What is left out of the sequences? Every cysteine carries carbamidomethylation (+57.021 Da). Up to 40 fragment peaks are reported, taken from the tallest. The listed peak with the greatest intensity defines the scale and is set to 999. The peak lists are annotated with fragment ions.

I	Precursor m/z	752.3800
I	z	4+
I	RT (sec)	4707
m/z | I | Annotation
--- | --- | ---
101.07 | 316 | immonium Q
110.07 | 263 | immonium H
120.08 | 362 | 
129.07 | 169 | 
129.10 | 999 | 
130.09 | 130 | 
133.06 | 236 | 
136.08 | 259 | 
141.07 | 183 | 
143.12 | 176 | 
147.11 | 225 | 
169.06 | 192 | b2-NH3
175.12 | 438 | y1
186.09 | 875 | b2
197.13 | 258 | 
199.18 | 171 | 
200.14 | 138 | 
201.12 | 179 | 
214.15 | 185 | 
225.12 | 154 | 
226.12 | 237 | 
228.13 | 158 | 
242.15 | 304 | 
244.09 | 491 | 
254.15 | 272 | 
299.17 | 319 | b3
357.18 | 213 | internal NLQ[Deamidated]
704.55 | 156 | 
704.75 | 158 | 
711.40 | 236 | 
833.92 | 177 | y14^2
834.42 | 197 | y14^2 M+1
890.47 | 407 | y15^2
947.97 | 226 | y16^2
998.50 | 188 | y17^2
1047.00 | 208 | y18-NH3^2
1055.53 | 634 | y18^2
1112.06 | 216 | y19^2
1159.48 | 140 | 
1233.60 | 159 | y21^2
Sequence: ANLQ[Deamidated]IDQINTDLNLERSHAQKNENAR
Confidence: low, 60%
Competing matches: ANLQIDQ[Deamidated]INTDLNLERSHAQKNENAR - very low, 20%; ANLQIDQINTDLNLERSHAQKNENAR as its M+1 isotope - very low, 10%
Precursor neutral mass: 3005.491 Da

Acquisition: The specimen is from Homo sapiens. Recorded for this sample: material: primary fibroblasts; treatment: interleukin 1-beta; extract: cytoplasmic fraction; method: Q Exactive, data-dependent, label-free. Digestion of the proteins employed trypsin. Ion dissociation was performed by HCD.